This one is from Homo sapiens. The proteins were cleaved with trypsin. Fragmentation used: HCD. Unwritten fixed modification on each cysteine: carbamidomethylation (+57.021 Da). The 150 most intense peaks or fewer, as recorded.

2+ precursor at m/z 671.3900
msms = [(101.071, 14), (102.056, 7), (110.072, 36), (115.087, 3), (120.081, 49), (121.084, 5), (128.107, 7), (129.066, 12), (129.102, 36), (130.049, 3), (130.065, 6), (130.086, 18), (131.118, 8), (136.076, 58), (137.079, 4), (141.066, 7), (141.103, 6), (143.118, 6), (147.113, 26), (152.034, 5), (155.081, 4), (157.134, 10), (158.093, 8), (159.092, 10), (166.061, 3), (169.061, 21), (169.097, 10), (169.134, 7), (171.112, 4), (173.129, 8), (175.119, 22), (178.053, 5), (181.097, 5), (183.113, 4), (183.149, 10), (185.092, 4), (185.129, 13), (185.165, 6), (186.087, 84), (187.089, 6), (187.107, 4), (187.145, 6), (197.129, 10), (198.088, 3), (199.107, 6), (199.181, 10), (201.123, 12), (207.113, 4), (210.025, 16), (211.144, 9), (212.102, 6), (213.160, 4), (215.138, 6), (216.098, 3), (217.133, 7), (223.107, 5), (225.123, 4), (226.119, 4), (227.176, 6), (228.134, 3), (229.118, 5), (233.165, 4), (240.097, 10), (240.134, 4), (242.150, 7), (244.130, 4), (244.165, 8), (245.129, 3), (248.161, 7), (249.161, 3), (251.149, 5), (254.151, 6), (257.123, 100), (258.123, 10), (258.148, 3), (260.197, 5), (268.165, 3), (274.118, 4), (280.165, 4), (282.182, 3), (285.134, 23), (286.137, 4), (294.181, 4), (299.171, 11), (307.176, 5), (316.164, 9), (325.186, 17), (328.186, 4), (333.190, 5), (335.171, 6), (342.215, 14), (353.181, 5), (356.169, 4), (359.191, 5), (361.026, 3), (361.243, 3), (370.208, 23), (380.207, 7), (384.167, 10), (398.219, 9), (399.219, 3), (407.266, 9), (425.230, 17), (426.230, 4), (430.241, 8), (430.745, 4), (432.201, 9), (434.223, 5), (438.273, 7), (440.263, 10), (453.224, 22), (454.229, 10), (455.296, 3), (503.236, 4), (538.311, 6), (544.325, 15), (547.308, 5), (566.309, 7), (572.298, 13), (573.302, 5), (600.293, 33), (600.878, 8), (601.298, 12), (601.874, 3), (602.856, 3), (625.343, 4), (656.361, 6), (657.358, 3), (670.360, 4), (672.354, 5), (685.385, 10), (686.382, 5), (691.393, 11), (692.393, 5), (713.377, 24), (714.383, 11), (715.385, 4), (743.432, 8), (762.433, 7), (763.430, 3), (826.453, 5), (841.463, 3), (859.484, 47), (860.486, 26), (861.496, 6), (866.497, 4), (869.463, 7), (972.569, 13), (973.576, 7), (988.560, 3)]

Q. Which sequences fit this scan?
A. {"GQAIIPAFHFLK": "99%"}

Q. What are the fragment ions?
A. {"257.123": "b3", "186.087": "b2", "120.081": "F immonium", "859.484": "y7", "129.102": "y1-H2O", "110.072": "H immonium", "600.293": "int. PAFHF", "147.113": "y1", "860.486": "y7 M+1", "713.377": "int. PAFHFL", "370.208": "b4", "453.224": "int. PAFH", "169.061": "b2-NH3", "130.086": "y1-NH3", "544.325": "y4", "342.215": "a4", "101.071": "Q immonium", "972.569": "y8", "601.298": "int. PAFHF M+1", "714.383": "int. PAFHFL M+1", "691.393": "y5", "454.229": "int. PAFH M+1", "240.097": "b3-NH3", "398.219": "int. HFL", "432.201": "int. FHF", "407.266": "y3", "316.164": "int. PAF", "430.241": "y7^2", "158.093": "a2", "973.576": "y8 M+1", "762.433": "y6", "187.089": "b2 M+1", "861.496": "y7 M+2", "260.197": "y2", "692.393": "y5 M+1", "353.181": "b4-NH3", "121.084": "F immonium M+1", "430.745": "y7^2 M+1", "715.385": "int. PAFHFL M+2", "356.169": "int. AFH", "399.219": "int. HFL M+1", "282.182": "int. IPA", "763.430": "y6 M+1"}